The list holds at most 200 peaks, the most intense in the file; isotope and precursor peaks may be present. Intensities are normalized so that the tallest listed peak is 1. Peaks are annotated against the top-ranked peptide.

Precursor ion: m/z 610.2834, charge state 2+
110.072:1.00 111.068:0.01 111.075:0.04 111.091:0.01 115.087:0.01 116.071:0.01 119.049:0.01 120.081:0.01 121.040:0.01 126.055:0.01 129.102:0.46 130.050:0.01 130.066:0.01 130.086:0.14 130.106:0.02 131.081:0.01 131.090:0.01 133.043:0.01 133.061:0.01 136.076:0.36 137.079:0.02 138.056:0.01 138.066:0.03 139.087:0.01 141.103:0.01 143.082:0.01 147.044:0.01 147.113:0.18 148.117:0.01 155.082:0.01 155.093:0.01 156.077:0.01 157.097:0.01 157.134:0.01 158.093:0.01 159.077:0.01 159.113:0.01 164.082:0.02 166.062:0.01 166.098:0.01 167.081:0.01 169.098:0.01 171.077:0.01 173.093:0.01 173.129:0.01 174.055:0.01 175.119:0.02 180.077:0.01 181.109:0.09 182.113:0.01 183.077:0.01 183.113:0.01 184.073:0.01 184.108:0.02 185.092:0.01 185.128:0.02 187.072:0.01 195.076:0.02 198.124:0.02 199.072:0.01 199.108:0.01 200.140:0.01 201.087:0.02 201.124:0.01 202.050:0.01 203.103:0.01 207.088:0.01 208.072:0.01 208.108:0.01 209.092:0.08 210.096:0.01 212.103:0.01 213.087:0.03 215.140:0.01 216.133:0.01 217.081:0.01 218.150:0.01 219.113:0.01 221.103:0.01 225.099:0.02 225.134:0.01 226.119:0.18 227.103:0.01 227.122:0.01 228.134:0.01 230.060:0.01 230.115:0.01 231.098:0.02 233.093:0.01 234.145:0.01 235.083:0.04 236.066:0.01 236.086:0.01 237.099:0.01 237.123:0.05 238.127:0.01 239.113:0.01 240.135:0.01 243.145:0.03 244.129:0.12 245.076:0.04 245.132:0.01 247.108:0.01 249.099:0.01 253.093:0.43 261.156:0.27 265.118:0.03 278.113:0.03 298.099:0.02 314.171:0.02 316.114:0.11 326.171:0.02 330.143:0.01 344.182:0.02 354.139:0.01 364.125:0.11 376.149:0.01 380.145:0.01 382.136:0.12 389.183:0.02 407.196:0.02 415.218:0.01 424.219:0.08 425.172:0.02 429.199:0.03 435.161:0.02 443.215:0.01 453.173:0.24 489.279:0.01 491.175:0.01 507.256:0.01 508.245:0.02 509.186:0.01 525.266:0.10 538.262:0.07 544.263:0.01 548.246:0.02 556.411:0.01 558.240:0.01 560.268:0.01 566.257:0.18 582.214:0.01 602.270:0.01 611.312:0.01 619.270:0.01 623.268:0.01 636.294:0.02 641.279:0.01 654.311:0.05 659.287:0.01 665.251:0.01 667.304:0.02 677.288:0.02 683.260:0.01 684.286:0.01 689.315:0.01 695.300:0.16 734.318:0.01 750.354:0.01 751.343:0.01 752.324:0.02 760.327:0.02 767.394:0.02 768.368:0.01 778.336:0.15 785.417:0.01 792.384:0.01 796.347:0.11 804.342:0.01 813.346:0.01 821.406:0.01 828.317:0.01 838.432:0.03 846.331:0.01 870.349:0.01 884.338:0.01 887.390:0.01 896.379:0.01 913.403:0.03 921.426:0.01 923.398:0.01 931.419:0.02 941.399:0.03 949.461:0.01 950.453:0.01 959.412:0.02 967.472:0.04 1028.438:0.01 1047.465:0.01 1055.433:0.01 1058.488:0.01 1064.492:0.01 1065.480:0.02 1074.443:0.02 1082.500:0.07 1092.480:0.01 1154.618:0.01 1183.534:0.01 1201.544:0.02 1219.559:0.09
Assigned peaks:
  110.072 immonium H
  111.075 immonium H isotope
  129.102 y1-H2O
  130.086 y1-NH3
  131.090 y1-NH3 isotope
  136.076 immonium Y
  137.079 immonium Y isotope
  147.113 y1
  148.117 y1 isotope
  157.134 internal AI-CO
  173.093 internal EA-CO
  183.077 internal EA-H2O
  185.128 internal AI
  201.087 internal EA
  203.103 internal ET-CO
  213.087 internal ET-H2O
  217.081 internal DE-CO
  225.099 a2
  231.098 internal ET
  235.083 b2-H2O
  236.086 b2-H2O isotope
  237.123 internal TY-CO
  238.127 internal TY-CO isotope
  243.145 y2-H2O
  244.129 y2-NH3
  245.076 internal DE
  245.132 y2-NH3 isotope
  247.108 internal TY-H2O
  253.093 b2
  261.156 y2
  265.118 internal TY
  278.113 internal YN
  314.171 internal EAI
  316.114 internal DEA
  326.171 internal IET-H2O
  344.182 internal IET
  354.139 a3
  364.125 b3-H2O
  382.136 b3
  407.196 y3-NH3
  415.218 internal AIET
  424.219 y3
  429.199 internal DEAI
  435.161 b4-H2O
  443.215 internal EAIE
  453.173 b4
  507.256 y4-H2O
  508.245 y4-NH3
  525.266 y4
  538.262 a5
  548.246 b5-H2O
  566.257 b5
  636.294 y5-H2O
  654.311 y5
  667.304 a6
  677.288 b6-H2O
  695.300 b6
  767.394 y6
  778.336 b7-H2O
  796.347 b7
  821.406 y7-NH3
  838.432 y7
  931.419 a8
  941.399 b8-H2O
  949.461 y8-H2O
  950.453 y8-NH3
  959.412 b8
  967.472 y8
  1055.433 b9-H2O
  1064.492 y9-H2O
  1065.480 y9-NH3
  1082.500 y9
  1219.559 p
Candidates, best first:
1. HDEAIETYNK, very high, 99%
Modified residues: none
Elemental formula: C52H78N14O20
Calculated mass: 1218.5517 Da
Precursor error: +0.5 ppm
Explained intensity: 81%
Cleavages seen: 9 of 9
Order not fixed by the main ion series: none

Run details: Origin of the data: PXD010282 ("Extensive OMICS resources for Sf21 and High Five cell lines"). Organisms in this study: Spodoptera frugiperda and Trichoplusia ni. Experimental condition: strain: Sf21; material: cells; extract: tryptic peptides, high pH reversed-phase prefractionated; method: MaxQuant Andromeda peak list, HCD FTMS. Peptides were produced with trypsin as the protease. Fragment peaks have been charge-reduced to 1+ wherever their charge could be determined.